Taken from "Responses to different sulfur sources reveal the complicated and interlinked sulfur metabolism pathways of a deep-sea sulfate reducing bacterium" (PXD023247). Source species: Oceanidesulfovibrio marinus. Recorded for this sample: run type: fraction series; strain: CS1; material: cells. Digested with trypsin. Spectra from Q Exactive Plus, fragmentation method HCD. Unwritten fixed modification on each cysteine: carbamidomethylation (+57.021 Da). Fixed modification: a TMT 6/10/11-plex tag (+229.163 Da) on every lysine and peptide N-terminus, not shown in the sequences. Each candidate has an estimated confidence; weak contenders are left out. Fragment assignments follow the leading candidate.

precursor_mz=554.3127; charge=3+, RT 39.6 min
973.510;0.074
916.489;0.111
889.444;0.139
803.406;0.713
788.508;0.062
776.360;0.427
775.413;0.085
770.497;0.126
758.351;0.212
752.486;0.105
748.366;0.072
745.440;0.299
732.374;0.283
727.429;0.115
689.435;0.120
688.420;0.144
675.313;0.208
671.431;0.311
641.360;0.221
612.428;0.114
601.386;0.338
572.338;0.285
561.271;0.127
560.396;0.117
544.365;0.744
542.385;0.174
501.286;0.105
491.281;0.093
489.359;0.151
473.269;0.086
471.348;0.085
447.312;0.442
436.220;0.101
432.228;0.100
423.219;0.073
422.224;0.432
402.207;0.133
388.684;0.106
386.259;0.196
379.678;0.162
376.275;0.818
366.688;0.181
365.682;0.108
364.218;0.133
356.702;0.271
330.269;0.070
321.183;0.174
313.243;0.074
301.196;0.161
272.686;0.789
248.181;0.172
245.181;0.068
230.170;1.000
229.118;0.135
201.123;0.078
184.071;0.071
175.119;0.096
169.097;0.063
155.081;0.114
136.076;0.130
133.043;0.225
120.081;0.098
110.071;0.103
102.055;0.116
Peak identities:
* 230.170 = cleaved tag
* 376.275 = y1
* 272.686 = y3++
* 544.365 = y3
* 803.406 = b5
* 447.312 = y2
* 601.386 = y4
* 745.440 = y6
* 572.338 = b3
* 732.374 = b4
* 133.043 = imm C(cam)
* 301.196 = y4++
* 688.420 = y5
* 364.218 = y6-H2O++
* 727.429 = y6-H2O
* 155.081 = internal GP
* 916.489 = b6
* 473.269 = b2
* 775.413 = a5
* 973.510 = b7
* 169.097 = internal PA
Assignment: WGVCALGSGPAK
Chance of being right: 99%
Calculated monoisotopic mass: 1659.9172 Da | Mass error: -0.6 ppm | Matched intensity: 53% | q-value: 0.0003 | Protein match: DUF4198 domain-containing protein (DQK91_18590, A0A6P1ZCS2) | Protein positions: 241-252 | Stretches of unproven order: W1-G2